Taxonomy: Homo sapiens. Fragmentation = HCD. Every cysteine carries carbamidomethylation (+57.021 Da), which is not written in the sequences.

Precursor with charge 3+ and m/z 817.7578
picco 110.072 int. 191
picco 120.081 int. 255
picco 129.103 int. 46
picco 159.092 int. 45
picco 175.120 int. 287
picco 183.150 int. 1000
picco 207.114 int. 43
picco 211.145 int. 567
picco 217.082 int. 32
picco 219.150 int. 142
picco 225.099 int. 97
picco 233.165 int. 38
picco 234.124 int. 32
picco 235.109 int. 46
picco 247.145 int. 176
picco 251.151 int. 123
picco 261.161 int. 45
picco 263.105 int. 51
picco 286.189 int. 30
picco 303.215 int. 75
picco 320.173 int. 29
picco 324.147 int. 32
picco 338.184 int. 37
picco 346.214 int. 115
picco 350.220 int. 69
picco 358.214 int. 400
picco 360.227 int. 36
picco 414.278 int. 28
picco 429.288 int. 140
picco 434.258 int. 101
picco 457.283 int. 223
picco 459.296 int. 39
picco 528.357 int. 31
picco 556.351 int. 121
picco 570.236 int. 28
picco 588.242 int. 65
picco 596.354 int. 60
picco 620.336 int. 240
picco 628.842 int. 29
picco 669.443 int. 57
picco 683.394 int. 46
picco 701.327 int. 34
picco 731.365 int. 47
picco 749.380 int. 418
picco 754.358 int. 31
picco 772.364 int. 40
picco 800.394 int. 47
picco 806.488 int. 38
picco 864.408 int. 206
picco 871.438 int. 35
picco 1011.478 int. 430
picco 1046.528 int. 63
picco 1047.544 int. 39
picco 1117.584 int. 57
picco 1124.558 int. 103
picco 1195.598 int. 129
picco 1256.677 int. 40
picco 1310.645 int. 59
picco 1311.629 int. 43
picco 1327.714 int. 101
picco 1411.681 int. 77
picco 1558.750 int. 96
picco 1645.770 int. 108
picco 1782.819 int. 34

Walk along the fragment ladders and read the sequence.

The precursor sits at m/z 817.7578 with charge 3+, so the neutral mass is 2450.252 Da.

y series, read from the C-terminus, beginning at water plus a proton (19.018):
y1 175.120: +156.102 = R
y2 303.215: +128.095 = K
y3 434.258: +131.043 = M
y4 620.336: +186.078 = W
y5 749.380: +129.044 = E
y6 864.408: +115.028 = D
y7 1011.478: +147.070 = F
y8 1124.558: +113.080 = L/I
y9 1195.598: +71.040 = A
y11 1411.681: +216.083 = possibly D + T, or E + S
y12 1558.750: +147.069 = F
y13 1645.770: +87.020 = S
y14 1782.819: +137.049 = H
Spacing between the final y ion and MH+: 668.44 = residues not identified by this step

b series, N-terminal end first, starting from the mass of a proton (1.007):
b2 211.145: +210.138 = possibly L/I + P
b3 358.214: +147.069 = F
b4 457.283: +99.069 = V
b5 556.351: +99.068 = V
b6 669.443: +113.092 = L/I
b7 806.488: +137.045 = H
b ion 1256.677: +450.189 = residues not identified by this step
b ion 1327.714: +71.037 = A

These singly charged ions give only part of the sequence: <gap 210.138>FVVLHSF<gap 216.083>ALFDEWMKR. Each L may be isoleucine.

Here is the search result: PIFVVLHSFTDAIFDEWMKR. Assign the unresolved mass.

The gap of 210.138 is PI, calculated 210.137.
The gap of 216.083 is TD, calculated 216.075.
The peptide's calculated mass is 2450.246 Da.

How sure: 0.99
Annotation:
- 175.120: y1
- 303.215: y2
- 434.258: y3
- 620.336: y4
- 749.380: y5
- 864.408: y6
- 1011.478: y7
- 1124.558: y8
- 1195.598: y9
- 1310.645: y10
- 1411.681: y11
- 1558.750: y12
- 1645.770: y13
- 1782.819: y14
- 1047.544: y17^2
- 211.145: b2
- 358.214: b3
- 457.283: b4
- 556.351: b5
- 669.443: b6
- 806.488: b7
- 1256.677: b11
- 628.842: b11^2
- 1327.714: b12
- 286.189: y2-NH3
- 731.365: y5-H2O
- 183.150: a2
- 429.288: a4
- 528.357: a5
- 207.114: internal-SF-CO
- 217.082: internal-TD
- 219.150: internal-FV-CO
- 225.099: internal-HS
- 233.165: internal-IF-CO
- 235.109: internal-SF
- 247.145: internal-FV
- 251.151: internal-LH
- 261.161: internal-IF
- 263.105: internal-FD
- 320.173: internal-LHS-H2O
- 338.184: internal-LHS
- 346.214: internal-FVV
- 350.220: internal-VLH
- 459.296: internal-IFVV
- 110.072: imm. H
- 120.081: imm. F
- 159.092: imm. W